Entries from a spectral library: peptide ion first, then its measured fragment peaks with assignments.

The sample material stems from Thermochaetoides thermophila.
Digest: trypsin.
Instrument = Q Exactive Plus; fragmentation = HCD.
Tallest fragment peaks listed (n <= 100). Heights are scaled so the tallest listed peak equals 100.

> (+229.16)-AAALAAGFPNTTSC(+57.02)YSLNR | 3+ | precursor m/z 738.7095
110.071 3
120.081 51 imm. F
136.075 1 imm. Y
143.081 1 AA internal
149.544 1
149.550 1
149.557 4
149.564 1
149.570 1
159.091 2
167.081 3
173.463 1
175.119 7 y1
177.102 2
184.108 3 PN-28 internal
185.092 1
200.103 1 AAG internal
212.103 17 PN internal
216.097 2 NT internal
230.170 6 whole tag
248.180 3
272.136 2 y2-17
273.212 1 a1
288.203 1
289.161 4 y2
295.139 4 PNT-18 internal
301.207 4 b1
313.150 8 PNT internal
314.204 10
345.196 1
349.723 6
372.244 6 b2
376.275 4
378.176 2
378.233 2
388.236 2
396.187 2
402.246 3 y3
414.198 1 PNTT internal
415.286 2 a3
443.281 20 b3
473.327 1
475.344 4
489.277 9 y4
528.370 3 a4
533.240 1
553.814 2
555.362 1
556.365 38 b4
589.334 3
599.268 1 y10-18^2+
599.405 2 a5
626.402 2
627.402 51 b5
638.407 6
638.790 2
639.285 2
645.876 3
647.795 5 y11-18^2+
648.291 9 y11-17^2+
652.341 10 y5
656.800 8 y11^2+
670.442 2 a6
677.901 1
685.913 36
686.415 36
687.397 1
696.403 2
698.439 28 b6
724.741 1
727.465 1 a7
730.912 2
748.432 1
754.461 3
755.460 100 b7
775.467 2
794.942 2
795.348 1 y6-17
803.945 3
812.371 13 y6
874.534 19 a8
881.398 1 y7-18
882.377 1 y7-17
899.403 28 y7
902.529 28 b8
982.440 1 y8-18
983.423 1 y8-17
1000.451 20 y8
1022.520 1
1040.546 2
1083.491 2 y9-18
1101.498 18 y9
1197.529 2 y10-18
1198.521 5 y10-17
1215.543 14 y10
1215.698 1
1226.518 1
1294.585 3 y11-18
1295.572 7 y11-17
1312.594 30 y11
Reliability: confident

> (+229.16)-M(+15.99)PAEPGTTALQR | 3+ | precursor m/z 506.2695
110.071 7
120.080 2
136.075 3
141.102 2 PA-28 internal
143.109 3
145.096 1 TA-28 internal
155.081 11 PG internal
169.096 2 PA internal
173.091 2 TA internal
173.464 6
175.108 2
175.118 13 y1
185.091 3
189.106 14
209.091 2 EP-18 internal
210.123 3
223.635 9
227.102 2 EP internal
228.133 2
230.169 13 whole tag
233.058 2
237.632 6
238.118 5 PGT-18 internal
248.180 14
256.128 7 PGT internal
259.153 17
268.139 2
273.150 8
285.211 4
286.150 5 y2-17
298.139 4 PAE internal
303.176 6 y2
305.673 2
313.206 8
321.154 3
327.188 3
328.666 2
336.194 2 y6-18^2+
339.166 2
364.705 5 y7-18^2+
376.201 5
376.274 6
377.204 100 b1
379.199 2
399.234 2 y3-17
399.272 2
400.274 5
404.226 4
405.237 2
407.301 2
410.202 2
413.231 20 y8-18^2+
416.260 16 y3
422.236 19 y8^2+
428.213 2 PGTTA internal
433.296 3
453.302 4
471.749 1
472.275 2
473.327 2
474.255 2 b2
475.276 1
479.229 10
480.231 31
481.296 15 b3-64
487.297 27 y4
497.747 1
517.299 5 a3
545.294 28 b3
571.320 1 y5-17
582.343 20
588.345 35 y5
609.336 2
610.338 56 b4-64
646.341 10 a4
647.392 2
653.371 2
671.380 3 y6-18
673.332 3
674.336 65 b4
684.376 2
689.392 23 y6
702.389 2
704.414 2
710.396 3
728.403 18 y7-18
746.414 52 y7
764.415 3 b6-64
781.429 4
799.436 2
807.447 4
808.440 2
810.401 1 b6-18
825.455 28 y8-18
828.407 4 b6
843.466 70 y8
854.496 3
936.487 4
954.496 7 y9-18
972.508 8 y9
Reliability: confident

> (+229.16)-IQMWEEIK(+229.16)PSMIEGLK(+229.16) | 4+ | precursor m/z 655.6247
102.055 6 imm. E
104.053 7 imm. M
110.071 3
120.081 4
136.075 2
143.118 4
159.091 27 imm. W
167.081 5 PS-18 internal
173.464 10
185.092 8 PS internal
187.086 5
197.128 2
215.139 3 EI-28 internal
217.136 2
230.170 32 whole tag
243.133 3 EI internal
245.183 3 y2^2+
248.180 5
259.091 4 EE internal
288.136 2 WE-28 internal
298.121 6
313.243 3
315.258 3 a1
316.131 10 WE internal
330.269 5
343.253 8 b1
375.272 3
376.275 69 y1
380.722 4
386.260 10
394.718 4
401.220 4
429.215 3 PSMI internal
459.240 2
471.311 24 b2
471.349 6 y2-18
474.789 3
475.345 3
489.359 17 y2
491.301 4
499.342 2
542.350 2 K(+229.16)PS internal
545.378 4
546.380 69 y3
558.257 3 WEEI internal
574.359 6 a3
600.392 14 EIK(+229.16) internal
602.352 51 b3
604.349 2
620.343 3
657.412 9 y4-18
674.426 2
675.423 49 y4
711.421 2
728.417 4
729.430 11 EEIK(+229.16) internal
730.442 5
730.949 13 y9^2+
733.431 3
736.425 3
736.936 3
743.455 2
744.436 2
744.936 13
749.928 5 b8-18^2+
752.447 2
758.425 9
758.932 100 b8^2+
786.465 5
787.493 9 y10^2+
788.426 24 b4
788.505 10 y5
836.974 3
841.968 7 b10-18^2+
843.000 4 y11-18^2+
850.472 3
850.975 15 b10^2+
852.013 13 y11^2+
893.492 3
902.496 17
907.489 7 b11-18^2+
915.514 7
915.988 3
916.496 31 b11^2+
917.476 24 b5
919.548 2 y6
930.486 3
931.490 4
948.572 3
959.040 5
972.524 2
973.036 7 b12^2+
1037.557 6 b13^2+
1046.516 21 b6
1066.068 9 b14^2+
1085.620 3 y8-18
1103.631 21 y8
1157.635 2
1159.599 5 b7
1176.621 4
Reliability: confident